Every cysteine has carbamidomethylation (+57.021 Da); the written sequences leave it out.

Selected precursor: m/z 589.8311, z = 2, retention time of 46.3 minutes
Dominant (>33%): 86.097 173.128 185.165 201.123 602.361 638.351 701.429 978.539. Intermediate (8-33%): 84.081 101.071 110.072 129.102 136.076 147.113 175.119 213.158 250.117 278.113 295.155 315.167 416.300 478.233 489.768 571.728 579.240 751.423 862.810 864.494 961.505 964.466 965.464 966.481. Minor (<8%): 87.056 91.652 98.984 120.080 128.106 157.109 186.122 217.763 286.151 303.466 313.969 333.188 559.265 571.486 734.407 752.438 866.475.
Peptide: TVNYVGELKR
Assignment confidence: 99%
Mods: none | Chemical formula: C52H87N15O16 | Matched intensity: 61% | Bond coverage: 6 of 9 | Protein match: Signal peptidase I (BATR1942_04970, A0ABM5LVM0) | Position in protein: 67-76 | Residues the ladder does not order: T1-V2, G6-E7, L8-K9
Peak labels:
m/z 173.128: a2
m/z 602.361: y5
m/z 978.539: y8
m/z 701.429: y6
m/z 86.097: imm(L/I)
m/z 201.123: b2
m/z 864.494: y7
m/z 175.119: y1
m/z 315.167: b3
m/z 250.117: internal-NY-CO
m/z 84.081: imm(K-NH3)
m/z 136.076: imm(Y)
m/z 278.113: internal-NY
m/z 416.300: y3
m/z 961.505: y8-NH3
m/z 478.233: b4
m/z 489.768: y8 2+
m/z 87.056: imm(N)
m/z 157.109: y1-H2O

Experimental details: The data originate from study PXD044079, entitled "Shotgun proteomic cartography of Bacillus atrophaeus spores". The biological source of the sample is Bacillus atrophaeus ATCC 9372. Sample conditions: strain: ATCC 9372; material: spores; extract: SDS-PAGE single band, trypsin digest. The proteins were cleaved with trypsin. The peptides were measured on Q Exactive HF.